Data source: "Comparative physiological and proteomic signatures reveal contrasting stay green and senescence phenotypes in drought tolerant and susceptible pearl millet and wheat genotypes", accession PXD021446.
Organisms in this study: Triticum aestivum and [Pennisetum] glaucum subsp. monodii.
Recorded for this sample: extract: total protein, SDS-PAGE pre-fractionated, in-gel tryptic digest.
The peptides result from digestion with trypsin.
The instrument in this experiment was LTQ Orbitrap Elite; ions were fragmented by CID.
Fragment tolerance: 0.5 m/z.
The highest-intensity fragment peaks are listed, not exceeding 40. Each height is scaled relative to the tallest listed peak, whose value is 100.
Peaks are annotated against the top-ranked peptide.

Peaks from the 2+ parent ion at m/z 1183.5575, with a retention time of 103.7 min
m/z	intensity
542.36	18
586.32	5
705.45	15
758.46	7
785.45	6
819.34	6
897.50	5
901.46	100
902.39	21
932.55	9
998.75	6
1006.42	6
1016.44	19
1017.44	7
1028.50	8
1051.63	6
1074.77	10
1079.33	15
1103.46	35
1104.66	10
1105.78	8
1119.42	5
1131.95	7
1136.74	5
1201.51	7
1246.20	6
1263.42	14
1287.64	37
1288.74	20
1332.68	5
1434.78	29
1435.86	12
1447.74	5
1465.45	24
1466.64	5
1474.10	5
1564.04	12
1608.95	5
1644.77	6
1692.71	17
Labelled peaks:
542.36	y(5)
705.45	y(6) +Y
901.46	y(8) +PV
1016.44	y(9) +D
1103.46	y(10) +S
1287.64	y(12) +IA
1434.78	y(13) +F
1564.04	y(14) +E
1692.71	y(15) +E
932.55	b(8)
1079.33	b(9) +F
1263.42	b(11) +IA
1465.45	b(13) +SD
785.45	b(7)-H2O
1332.68	b(12)-H2O
1447.74	b(13)-H2O
902.39	y(8)+i
1017.44	y(9)+i
1104.66	y(10)+i
1288.74	y(12)+i
1435.86	y(13)+i
1466.64	b(13)+i
Best candidate: WSDADVEEFIASDPVYGPQLK, probability 90%
Molecular formula: C108H156N24O36 | Precursor error: -4.6 ppm | Explained intensity: 80% | Bond coverage: 9 of 20 | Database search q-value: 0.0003 | Measured neutral mass: 2365.100 Da | Order not shown by the fragments: W1-V6, I10-A11, P14-V15, G17-K21